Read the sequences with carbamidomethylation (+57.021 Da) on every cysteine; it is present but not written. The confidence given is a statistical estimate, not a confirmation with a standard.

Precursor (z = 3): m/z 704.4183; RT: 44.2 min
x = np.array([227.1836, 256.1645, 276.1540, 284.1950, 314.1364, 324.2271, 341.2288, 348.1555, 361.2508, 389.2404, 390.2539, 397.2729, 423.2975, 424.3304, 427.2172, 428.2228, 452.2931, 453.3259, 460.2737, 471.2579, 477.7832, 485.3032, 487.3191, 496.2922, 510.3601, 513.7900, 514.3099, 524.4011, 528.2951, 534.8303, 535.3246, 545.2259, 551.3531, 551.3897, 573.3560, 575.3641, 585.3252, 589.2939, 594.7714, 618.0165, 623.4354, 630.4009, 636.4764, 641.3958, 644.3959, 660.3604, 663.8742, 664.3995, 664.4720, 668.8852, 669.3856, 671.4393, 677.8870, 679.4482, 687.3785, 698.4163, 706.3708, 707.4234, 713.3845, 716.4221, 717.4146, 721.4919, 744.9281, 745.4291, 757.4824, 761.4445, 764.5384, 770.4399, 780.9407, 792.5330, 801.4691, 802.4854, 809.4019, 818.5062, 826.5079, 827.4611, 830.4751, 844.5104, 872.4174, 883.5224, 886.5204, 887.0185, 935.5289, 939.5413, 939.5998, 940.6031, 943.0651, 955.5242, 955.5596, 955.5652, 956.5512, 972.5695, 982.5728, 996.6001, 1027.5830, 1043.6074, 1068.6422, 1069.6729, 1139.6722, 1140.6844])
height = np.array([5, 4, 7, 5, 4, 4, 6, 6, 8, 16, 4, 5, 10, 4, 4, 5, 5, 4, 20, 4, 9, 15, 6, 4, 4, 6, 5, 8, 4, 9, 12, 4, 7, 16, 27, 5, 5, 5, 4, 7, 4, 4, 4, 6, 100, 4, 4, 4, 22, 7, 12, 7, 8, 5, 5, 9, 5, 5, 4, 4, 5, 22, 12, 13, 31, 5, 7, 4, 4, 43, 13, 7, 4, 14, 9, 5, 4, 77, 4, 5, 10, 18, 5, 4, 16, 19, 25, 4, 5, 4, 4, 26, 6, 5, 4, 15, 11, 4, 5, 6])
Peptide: KLPIVIGAFEAQSIAIALEK - very high
PTMs: none
Observed mass: 2110.233 Da
Annotated peaks:
int(AIA) 256.1645
y2 276.1540
b6-NH3 2+ 324.2271
int(AFE) 348.1555
b7 2+ 361.2508
y3 389.2404
int(LPIV) 423.2975
y4 460.2737
y9-H2O 2+ 477.7832
y10-NH3 2+ 513.7900
b10 2+ 534.8303
int(PIVIGA) 551.3531
b5 551.3897
y5 573.3560
a6 636.4764
y6 644.3959
y12 2+ 660.3604
b6 664.4720
b13-H2O 2+ 668.8852
b13-NH3 2+ 669.3856
b13 2+ 677.8870
p-H2O 3+ 698.4163
b7 721.4919
y7 757.4824
b15-NH3 2+ 761.4445
a8 764.5384
y15 2+ 780.9407
b8 792.5330
y16 2+ 830.4751
y8 844.5104
y17 2+ 887.0185
y18 2+ 935.5289
b9 939.5998
y9 972.5695
y10 1043.6074
b10 1068.6422
b11 1139.6722
b11 M+1 1140.6844

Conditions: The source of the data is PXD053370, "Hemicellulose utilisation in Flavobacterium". The sample analysed here came from Flavobacterium sp. F52. Sample details: material: whole cells; medium: minimal A medium with glucose. The protein sample was treated with trypsin for digestion. Instrument for these spectra: Orbitrap Fusion.